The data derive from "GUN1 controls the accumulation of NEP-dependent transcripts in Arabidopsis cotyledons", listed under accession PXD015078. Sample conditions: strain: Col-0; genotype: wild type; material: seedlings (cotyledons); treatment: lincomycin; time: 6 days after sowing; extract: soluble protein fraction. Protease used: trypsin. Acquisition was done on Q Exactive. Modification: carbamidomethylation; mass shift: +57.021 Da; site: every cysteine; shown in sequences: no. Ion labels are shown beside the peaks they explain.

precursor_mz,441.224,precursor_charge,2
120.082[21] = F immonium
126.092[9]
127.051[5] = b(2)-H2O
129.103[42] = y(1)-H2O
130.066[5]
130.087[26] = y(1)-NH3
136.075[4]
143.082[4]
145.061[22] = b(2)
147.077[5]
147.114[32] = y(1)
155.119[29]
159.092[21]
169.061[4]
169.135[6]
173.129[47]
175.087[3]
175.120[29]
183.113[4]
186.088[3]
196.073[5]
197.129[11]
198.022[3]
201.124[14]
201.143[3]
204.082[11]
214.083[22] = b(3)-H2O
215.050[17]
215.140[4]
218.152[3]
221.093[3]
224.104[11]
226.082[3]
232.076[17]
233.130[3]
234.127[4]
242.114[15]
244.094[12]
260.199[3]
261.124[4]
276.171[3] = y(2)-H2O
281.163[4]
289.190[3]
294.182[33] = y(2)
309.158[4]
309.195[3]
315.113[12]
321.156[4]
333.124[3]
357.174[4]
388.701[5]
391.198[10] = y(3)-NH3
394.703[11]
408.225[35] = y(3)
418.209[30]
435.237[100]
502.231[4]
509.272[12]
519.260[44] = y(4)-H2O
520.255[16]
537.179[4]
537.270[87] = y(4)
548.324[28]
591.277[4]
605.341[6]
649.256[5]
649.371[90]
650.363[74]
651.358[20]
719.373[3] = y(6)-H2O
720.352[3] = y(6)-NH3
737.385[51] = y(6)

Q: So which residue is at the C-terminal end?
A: Lysine [K].

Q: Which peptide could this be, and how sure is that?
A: GSSLENFK
Posterior probability: 99%

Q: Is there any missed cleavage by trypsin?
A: None present.